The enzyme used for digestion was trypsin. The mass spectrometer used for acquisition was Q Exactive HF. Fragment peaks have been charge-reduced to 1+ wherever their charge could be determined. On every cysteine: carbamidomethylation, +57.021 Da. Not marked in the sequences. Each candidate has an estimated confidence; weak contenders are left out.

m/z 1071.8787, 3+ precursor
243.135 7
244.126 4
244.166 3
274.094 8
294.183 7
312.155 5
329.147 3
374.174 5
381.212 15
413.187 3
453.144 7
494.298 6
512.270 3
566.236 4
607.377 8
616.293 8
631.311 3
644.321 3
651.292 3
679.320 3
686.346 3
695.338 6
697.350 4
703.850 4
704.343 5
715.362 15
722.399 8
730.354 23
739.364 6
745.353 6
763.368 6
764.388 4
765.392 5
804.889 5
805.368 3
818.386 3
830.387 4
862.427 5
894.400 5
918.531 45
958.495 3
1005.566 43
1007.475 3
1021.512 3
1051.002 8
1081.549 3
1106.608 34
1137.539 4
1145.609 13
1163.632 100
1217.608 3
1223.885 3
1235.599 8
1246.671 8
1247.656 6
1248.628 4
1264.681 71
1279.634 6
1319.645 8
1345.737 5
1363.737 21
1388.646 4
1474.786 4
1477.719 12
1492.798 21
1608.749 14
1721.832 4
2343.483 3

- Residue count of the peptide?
  31 residues.

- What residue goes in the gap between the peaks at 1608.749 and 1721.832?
  The gap is 113.083, which matches leucine or isoleucine (L/I), residue mass 113.084.

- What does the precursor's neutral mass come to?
  (m/z − 1.00728) × 3 = 3212.614 Da.

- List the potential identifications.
  ASAGSELVDKPTYSAMIEVTGTSPVDLLSFK (almost certain, 99%)

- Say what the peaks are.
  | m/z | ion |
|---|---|
| 243.135 | internal-EL |
| 294.183 | y2+ |
| 312.155 | internal-PVD |
| 374.174 | b5+ |
| 381.212 | y3+ |
| 494.298 | y4+ |
| 607.377 | y5+ |
| 616.293 | b7+ |
| 695.338 | b14-NH3++ |
| 697.350 | b8-H2O+ |
| 703.850 | b14++ |
| 715.362 | b8+ |
| 722.399 | y6+ |
| 730.354 | b15-H2O++ |
| 739.364 | b15++ |
| 804.889 | b16++ |
| 830.387 | b9+ |
| 918.531 | y8+ |
| 958.495 | b10+ |
| 1005.566 | y9+ |
| 1106.608 | y10+ |
| 1145.609 | y11-H2O+ |
| 1163.632 | y11+ |
| 1246.671 | y12-H2O+ |
| 1247.656 | y12-NH3+ |
| 1264.681 | y12+ |
| 1319.645 | b13+ |
| 1345.737 | y13-H2O+ |
| 1363.737 | y13+ |
| 1388.646 | b14-H2O+ |
| 1474.786 | y14-H2O+ |
| 1477.719 | b15+ |
| 1492.798 | y14+ |
| 1608.749 | b16+ |
| 1721.832 | b17+ |

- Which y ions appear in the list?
  y2, y3, y4, y5, y6, y8, y9, y10, y11, y12, y13 and y14.